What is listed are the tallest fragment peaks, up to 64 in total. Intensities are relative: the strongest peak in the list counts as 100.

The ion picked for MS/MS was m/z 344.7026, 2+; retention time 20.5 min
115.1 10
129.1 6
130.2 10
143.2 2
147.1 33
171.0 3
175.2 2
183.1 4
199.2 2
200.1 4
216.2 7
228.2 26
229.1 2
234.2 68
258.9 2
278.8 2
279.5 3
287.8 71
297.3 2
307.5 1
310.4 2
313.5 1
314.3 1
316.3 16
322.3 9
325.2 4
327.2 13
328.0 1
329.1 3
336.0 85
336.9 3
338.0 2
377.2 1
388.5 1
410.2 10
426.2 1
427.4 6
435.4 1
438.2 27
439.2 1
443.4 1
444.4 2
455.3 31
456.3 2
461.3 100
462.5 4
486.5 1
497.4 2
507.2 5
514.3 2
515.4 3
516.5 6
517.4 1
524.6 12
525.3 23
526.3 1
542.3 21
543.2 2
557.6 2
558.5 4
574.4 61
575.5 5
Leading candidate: GGLNLSK (prob. 0.98)
PTMs: none; Chemical formula: C29H53N9O10; Bond coverage: 5 of 6; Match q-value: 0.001; Residues whose order the peaks leave open: N4-L5
Matched peaks: y1 at 147.1; y2 at 234.2; y4 at 461.3; y5 at 574.4; y5++ at 287.8; y6++ at 316.3; b2 at 115.1; b3 at 228.2; b5 at 455.3; b6 at 542.3; y1-H2O at 129.1; y1-NH3 at 130.2; y2-H2O at 216.2; b4-NH3 at 325.2; b5-NH3 at 438.2; b6-NH3 at 525.3; a3 at 200.1; p-H2O++ at 336.0; b5-NH3 isotope at 439.2; b5 isotope at 456.3; y4 isotope at 462.5; b6-NH3 isotope at 526.3; b6 isotope at 543.2; y5 isotope at 575.5

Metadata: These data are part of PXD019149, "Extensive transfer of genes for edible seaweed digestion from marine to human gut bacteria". Sample: Bacteroides thetaiotaomicron. Recorded for this sample: strain: 3731. Peptides were produced with trypsin as the protease. Peptides were fragmented with CID and the spectra were recorded on LTQ Orbitrap Classic. Fragments were measured at unit resolution, so match them within 0.5 m/z.